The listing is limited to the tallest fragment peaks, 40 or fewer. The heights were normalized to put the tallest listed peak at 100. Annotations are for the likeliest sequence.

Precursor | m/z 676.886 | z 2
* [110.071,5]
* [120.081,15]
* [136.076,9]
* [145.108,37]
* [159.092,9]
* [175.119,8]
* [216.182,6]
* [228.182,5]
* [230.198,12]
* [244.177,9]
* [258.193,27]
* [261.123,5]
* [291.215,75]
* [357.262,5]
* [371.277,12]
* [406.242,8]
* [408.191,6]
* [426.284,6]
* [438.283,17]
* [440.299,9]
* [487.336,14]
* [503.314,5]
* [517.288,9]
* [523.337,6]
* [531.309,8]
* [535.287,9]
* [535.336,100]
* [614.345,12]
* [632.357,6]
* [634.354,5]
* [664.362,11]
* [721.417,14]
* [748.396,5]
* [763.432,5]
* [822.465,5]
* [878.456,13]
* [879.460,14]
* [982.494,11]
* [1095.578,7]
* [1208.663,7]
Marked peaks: 291.215 y1 | 438.283 y2 | 535.336 y3 | 721.417 y4 | 822.465 y5 | 982.494 y6 | 1095.578 y7 | 258.193 b1 | 371.277 b2 | 531.309 b3 | 632.357 b4 | 614.345 b4-H2O | 230.198 a1 | 503.314 a3 | 120.081 F immonium | 159.092 W immonium | 145.108 tag ion
Proposed peptides:
1) [+144.1021]-LIC[+57.0215]TWPFK[+144.1021] (prob. 99%)
Elemental formula: C60[13C]6H101N13[15N]2O13S
Monoisotopic mass: 1351.7566 Da
Intensity explained: 68%
Cleavages seen: 7 of 7
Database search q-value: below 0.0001
Source protein: Disintegrin and metalloproteinase domain-containing protein 5 (Adam5, Q3TTE0)
Observed mass: 1351.757 Da
Order not shown by the fragments: none

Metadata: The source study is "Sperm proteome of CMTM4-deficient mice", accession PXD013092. organism=Mus musculus. Enzyme used for proteolysis: trypsin. Mass spectrometer used: Q Exactive.